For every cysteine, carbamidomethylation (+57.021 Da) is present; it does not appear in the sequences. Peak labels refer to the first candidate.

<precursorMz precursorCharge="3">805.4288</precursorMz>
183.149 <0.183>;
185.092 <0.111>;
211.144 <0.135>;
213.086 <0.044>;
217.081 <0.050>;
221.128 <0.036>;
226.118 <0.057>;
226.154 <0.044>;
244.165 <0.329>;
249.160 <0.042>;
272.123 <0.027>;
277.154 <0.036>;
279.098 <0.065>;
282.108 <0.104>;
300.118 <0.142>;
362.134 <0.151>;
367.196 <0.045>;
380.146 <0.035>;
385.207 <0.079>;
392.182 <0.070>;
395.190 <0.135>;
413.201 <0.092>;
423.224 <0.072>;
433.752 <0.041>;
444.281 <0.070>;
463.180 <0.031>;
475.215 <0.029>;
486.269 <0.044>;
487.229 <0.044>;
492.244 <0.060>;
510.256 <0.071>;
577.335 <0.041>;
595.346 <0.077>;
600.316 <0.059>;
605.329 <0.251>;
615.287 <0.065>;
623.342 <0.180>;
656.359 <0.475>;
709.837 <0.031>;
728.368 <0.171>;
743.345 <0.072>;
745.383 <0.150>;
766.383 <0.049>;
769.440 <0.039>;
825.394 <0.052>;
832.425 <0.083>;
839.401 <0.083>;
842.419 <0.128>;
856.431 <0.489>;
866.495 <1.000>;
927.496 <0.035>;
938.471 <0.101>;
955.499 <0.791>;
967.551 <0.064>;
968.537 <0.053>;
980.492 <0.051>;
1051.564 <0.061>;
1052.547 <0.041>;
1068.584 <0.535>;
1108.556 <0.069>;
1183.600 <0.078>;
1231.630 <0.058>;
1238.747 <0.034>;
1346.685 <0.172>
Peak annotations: y2 +PK (244.17); y4 +SI (444.28); y6 +PD (656.36); y7 +L (769.44); y8 +P (866.50); y8++ (433.75); y9 +T (967.55); b2 +IP (211.14); b4 +QF (486.27); b5 +N (600.32); b6 +Q (728.37); b7 +Q (856.43); b8 +V (955.50); b9 +L (1068.58); b10 +Y (1231.63); b11 +D (1346.69); y2-H2O (226.15); b7-NH3 (839.40); b8-NH3 (938.47); b9-NH3 (1051.56); a2 (183.15); int. PD-CO (185.09); int. PD (213.09); int. DT (217.08); int. PQ (226.12); int. LY-CO (249.16); int. LY (277.15); int. YD (279.10); int. PDS-H2O (282.11); int. PDS (300.12); int. YDT-H2O (362.13); int. YDT (380.15); int. LYD (392.18); int. LPDS (413.20); int. PLPD (423.22); int. PQFN (487.23); int. PLPDS (510.26); int. PQFNQ (615.29); int. PLPDSI (623.34); int. PQFNQQ (743.35)
Sequence: IPQFNQQVLYDTTPLPDSIPK
Confidence in the match: secure
Lower-ranked matches: -
Mods: none
Precursor error: +4.8 ppm
Share of listed intensity explained: 79%
Backbone bonds with an ion: 15 of 20
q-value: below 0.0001
Organism: Sordaria macrospora
Observed mass: 2413.265 Da
Order not shown by the fragments: I1-P2, Q3-F4, P16-D17, S18-I19, P20-K21

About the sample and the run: Sampled organism(s): Sordaria macrospora. The sample: strain: R19027 (wild type); genotype: wild type; genome: PRJNA391581; material: mycelium; time: 7 days; medium: BMM liquid medium; method: trypsin digestion, pH 8. Proteins were cut into peptides with trypsin.